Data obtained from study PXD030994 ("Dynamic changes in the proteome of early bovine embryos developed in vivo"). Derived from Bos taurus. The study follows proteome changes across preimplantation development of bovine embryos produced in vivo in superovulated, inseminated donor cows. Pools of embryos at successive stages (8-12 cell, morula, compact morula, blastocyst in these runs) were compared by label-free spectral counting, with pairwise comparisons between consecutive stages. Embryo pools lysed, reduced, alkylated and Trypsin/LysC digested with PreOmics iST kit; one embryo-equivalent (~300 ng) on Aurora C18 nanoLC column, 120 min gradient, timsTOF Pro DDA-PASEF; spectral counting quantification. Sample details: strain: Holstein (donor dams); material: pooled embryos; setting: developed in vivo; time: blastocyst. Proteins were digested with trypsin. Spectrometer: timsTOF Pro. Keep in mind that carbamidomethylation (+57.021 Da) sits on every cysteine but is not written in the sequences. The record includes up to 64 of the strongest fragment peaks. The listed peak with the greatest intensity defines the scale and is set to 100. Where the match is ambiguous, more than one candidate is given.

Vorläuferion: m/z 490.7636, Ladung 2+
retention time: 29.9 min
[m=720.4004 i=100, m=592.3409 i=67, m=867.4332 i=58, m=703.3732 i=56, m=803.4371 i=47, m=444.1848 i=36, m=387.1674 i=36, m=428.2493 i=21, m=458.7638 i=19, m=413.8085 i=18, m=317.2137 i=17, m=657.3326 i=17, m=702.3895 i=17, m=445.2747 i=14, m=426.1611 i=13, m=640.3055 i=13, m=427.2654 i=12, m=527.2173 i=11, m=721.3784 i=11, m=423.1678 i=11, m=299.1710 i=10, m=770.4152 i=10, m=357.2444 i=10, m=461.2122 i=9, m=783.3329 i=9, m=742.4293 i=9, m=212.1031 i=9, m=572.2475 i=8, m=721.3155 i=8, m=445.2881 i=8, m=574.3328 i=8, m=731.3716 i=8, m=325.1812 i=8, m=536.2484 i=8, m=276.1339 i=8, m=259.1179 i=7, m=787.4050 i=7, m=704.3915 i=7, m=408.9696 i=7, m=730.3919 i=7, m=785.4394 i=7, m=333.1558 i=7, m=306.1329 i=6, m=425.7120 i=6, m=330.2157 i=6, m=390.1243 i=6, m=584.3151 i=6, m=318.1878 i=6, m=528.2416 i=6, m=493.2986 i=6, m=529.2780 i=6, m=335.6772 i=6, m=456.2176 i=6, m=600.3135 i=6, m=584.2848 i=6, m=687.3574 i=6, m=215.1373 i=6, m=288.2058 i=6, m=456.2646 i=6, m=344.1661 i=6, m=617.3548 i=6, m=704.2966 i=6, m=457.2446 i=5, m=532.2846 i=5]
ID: LM(ox)QFQGLK
Reliability: 0.99
Molecular formula: C44H73N11O12S
Calculated monoisotopic mass: 979.5161 Da
Mass error: -3.5 ppm
Intensity explained: 56%
Cleavages seen: 5 of 7
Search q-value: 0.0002
Protein: Legumain (LGMN, Q95M12)
Taxon: Bos taurus
Residues whose order the peaks leave open: G6-K8
Peaks accounted for: 720.40 [y(6)], 592.34 [y(5)], 867.43 [y(7)], 703.37 [y(6)-NH3], 803.44 [y(7)-CH4SO], 428.25 [y(4)-NH3], 458.76 [prec-CH4SO++], 317.21 [y(3)], 657.33 [b(6)-CH4SO], 445.27 [y(4)], 427.27 [y(4)-H2O], 423.17 [int(M(ox)QF)], 299.17 [int(QGL)], 770.42 [b(7)-CH4SO], 461.21 [int(QFQG)], 536.25 [b(4)], 333.16 [int(FQG)], 425.71 [y(7)-NH3++], 600.31 [b(5)-CH4SO], 704.30 [b(6)-NH3]